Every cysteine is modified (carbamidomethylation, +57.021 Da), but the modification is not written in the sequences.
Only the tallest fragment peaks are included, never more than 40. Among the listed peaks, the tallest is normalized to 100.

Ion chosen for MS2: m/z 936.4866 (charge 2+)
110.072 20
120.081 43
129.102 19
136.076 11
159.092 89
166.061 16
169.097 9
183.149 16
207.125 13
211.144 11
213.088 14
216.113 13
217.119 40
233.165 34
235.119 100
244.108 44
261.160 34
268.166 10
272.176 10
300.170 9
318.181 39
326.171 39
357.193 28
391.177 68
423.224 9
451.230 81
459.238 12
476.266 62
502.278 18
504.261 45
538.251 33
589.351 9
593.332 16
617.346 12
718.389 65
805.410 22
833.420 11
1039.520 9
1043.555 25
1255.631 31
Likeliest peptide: IFGWLPDPIDPAVPHPT, firm
Modifications: none
Calculated mass: 1870.9618 Da
Precursor mass error: -1.7 ppm
Intensity explained: 92%
Bond coverage: 9 of 16
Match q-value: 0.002
Neutral mass: 1870.959 Da
Cleavage: one end was not made by the enzyme
Order taken from the database: I1-F2, P6-D7, P8-I9, P11-V13, P14-H15, P16-T17
Peak identities: 217.12 is y2, 451.23 is y4, 718.39 is y7, 833.42 is y8, 1043.56 is y10, 1255.63 is y12, 261.16 is b2, 318.18 is b3, 504.26 is b4, 617.35 is b5, 300.17 is b3-18, 233.17 is a2, 476.27 is a4, 589.35 is a5, 169.10 is internal PA, 183.15 is internal LP-28, 207.13 is internal PH-28, 211.14 is internal LP, 213.09 is internal PD, 216.11 is internal GW-28, 235.12 is internal PH, 244.11 is internal GW, 268.17 is internal PAV, 326.17 is internal LPD, 357.19 is internal GWL, 391.18 is internal FGW, 423.22 is internal LPDP, 502.28 is internal PAVPH, 538.25 is internal PDPID, 593.33 is internal PIDPAV, 110.07 is immonium H, 120.08 is immonium F, 159.09 is immonium W

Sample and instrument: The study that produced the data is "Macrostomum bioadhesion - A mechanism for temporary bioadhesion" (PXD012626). The origin of the sample is Macrostomum lignano. Recorded for this sample: strain: DV1. The peptides come from proteins digested with trypsin. Fragment spectra were generated by HCD and measured on Q Exactive.